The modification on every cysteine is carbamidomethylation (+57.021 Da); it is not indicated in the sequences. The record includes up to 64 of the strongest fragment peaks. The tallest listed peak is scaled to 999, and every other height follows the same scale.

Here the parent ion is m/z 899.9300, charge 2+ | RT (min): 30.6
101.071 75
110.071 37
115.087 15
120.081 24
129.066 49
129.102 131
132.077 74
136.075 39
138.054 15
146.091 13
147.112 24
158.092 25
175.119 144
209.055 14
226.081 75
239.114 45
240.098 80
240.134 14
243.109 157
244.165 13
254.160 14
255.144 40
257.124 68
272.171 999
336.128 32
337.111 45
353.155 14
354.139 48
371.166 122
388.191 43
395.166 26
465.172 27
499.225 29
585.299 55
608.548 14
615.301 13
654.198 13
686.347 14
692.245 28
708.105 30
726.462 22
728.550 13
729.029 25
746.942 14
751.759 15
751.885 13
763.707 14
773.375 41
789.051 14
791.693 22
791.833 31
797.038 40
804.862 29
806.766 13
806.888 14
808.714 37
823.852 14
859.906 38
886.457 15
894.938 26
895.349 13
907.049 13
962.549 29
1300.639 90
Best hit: NQQQPSTELSTPTDPR
Match confidence: 99%
Modified residues: none
Calculated mass: 1797.8493 Da
Share of listed intensity explained: 61%
Order not shown by the fragments: N1-Q2, P5-E8, P12-D14
Peak annotations: {"101.07": "imm Q", "158.09": "y1-NH3", "175.12": "y1", "226.08": "b2-NH3", "243.11": "b2", "254.16": "y2-H2O", "255.14": "y2-NH3", "257.12": "QQ internal", "272.17": "y2", "353.16": "b3-H2O", "354.14": "b3-NH3", "371.17": "b3", "499.23": "b4", "585.30": "y5", "615.30": "PSTELS internal", "686.35": "y6", "773.38": "y7", "886.46": "y8", "1300.64": "y12"}

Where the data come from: Species of origin: Homo sapiens. The sample: material: peripheral blood mononuclear cells; treatment: inflammatory stimulation plus dexamethasone; extract: nuclear proteins; method: Q Exactive LC-MS/MS. The digestion used trypsin. Fragmented by HCD.